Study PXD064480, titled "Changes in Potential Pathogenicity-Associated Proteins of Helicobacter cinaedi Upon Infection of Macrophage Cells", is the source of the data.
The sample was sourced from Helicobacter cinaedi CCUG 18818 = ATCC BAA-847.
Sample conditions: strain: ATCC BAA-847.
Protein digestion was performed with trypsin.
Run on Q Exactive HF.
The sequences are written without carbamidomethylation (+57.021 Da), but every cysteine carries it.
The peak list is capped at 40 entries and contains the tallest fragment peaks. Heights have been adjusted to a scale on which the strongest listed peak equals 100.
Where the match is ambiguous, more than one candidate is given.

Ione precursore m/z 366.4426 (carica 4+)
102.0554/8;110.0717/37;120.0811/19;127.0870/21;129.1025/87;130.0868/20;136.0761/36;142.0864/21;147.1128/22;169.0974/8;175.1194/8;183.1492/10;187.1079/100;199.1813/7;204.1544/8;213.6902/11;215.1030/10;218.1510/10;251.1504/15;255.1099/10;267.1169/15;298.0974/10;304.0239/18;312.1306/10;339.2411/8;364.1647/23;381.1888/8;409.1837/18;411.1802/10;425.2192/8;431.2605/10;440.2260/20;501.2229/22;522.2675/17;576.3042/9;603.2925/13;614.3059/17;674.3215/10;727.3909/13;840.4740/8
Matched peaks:
* 147.1128 = y1
* 364.1647 = y3
* 501.2229 = y4
* 614.3059 = y5
* 727.3909 = y6
* 840.4740 = y7
* 576.3042 = y10(2+)
* 215.1030 = b2
* 129.1025 = y1-H2O
* 130.0868 = y1-NH3
* 187.1079 = a2
* 312.1306 = internal SSH
* 409.1837 = internal PSSH
* 411.1802 = internal IHC
* 522.2675 = internal PSSHL
* 110.0717 = immonium H
Sequences that fit:
#1 DVPSSHLIIHCGK	0.99
PTMs: only the fixed ones; Molecular formula: C63H103N19O19S; Monoisotopic mass: 1461.7398 Da; Bond coverage: 8 of 12; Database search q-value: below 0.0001; Observed mass: 1461.741 Da; Order taken from the database: D1-V2, S4-H6, C11-G12